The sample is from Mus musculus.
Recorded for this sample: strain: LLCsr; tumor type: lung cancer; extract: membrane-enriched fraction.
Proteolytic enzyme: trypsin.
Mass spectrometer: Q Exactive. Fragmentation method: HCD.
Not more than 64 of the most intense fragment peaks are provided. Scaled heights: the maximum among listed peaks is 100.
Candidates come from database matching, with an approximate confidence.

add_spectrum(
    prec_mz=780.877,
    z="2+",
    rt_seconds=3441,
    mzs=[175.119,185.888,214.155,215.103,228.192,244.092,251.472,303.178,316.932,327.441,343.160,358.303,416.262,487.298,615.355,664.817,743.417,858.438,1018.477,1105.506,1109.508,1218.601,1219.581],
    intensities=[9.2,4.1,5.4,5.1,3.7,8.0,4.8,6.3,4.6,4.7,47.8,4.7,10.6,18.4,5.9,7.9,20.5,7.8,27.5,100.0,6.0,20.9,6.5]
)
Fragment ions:
- 175.119: y1
- 303.178: y2
- 416.262: y3
- 487.298: y4
- 615.355: y5
- 743.417: y6
- 858.438: y7
- 1018.477: y8
- 1105.506: y9
- 1218.601: y10
- 215.103: b2
- 343.160: b3
- 664.817: y11-H2O 2+
- 244.092: internal-DQ
Hits:
* VDQISC[+57.0215]DQQALQR (confident)
Modified residues: carbamidomethylation on C6
Matched intensity: 87%
Bonds covered: 11 of 12
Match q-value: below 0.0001
Protein: Nesprin-3 (Syne3, Q4FZC9)
Protein positions: 621-633
Measured neutral mass: 1559.739 Da
Residues the ladder does not order: V1-D2